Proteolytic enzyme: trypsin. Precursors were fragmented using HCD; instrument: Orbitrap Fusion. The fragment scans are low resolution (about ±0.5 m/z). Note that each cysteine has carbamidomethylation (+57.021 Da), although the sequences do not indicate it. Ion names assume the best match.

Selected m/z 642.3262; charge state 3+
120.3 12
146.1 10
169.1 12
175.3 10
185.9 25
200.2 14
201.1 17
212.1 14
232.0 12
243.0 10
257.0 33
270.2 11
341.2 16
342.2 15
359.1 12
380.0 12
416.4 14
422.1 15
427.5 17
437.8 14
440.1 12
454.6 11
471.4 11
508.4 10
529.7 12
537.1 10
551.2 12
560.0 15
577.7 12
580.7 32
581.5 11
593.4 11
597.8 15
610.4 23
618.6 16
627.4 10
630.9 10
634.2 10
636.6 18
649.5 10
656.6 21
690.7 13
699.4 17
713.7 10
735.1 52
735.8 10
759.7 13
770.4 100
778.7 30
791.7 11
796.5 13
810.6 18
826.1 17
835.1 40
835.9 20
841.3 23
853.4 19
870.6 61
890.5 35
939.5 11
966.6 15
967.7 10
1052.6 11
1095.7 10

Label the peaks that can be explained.
169.1 -> b2-NH3, 185.9 -> b2, 257.0 -> b3, 270.2 -> y2-H2O, 437.8 -> y11^3, 440.1 -> b5-NH3, 471.4 -> b10-H2O^2, 537.1 -> b11^2, 580.7 -> y16^3, 610.4 -> y5, 636.6 -> parent-H2O^3, 649.5 -> b13-H2O^2, 699.4 -> y12^2, 735.1 -> y13^2, 770.4 -> y14^2, 796.5 -> y6, 835.1 -> y15^2, 853.4 -> y7, 870.6 -> y16^2, 966.6 -> y8, 967.7 -> y8 13C

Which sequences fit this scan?
ANAEAASKTDIGWGHQIR, confident, 99%

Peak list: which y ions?
y5, y6, y7, y8, y11, y12, y13, y14, y15 and y16.

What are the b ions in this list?
b2, b3 and b11.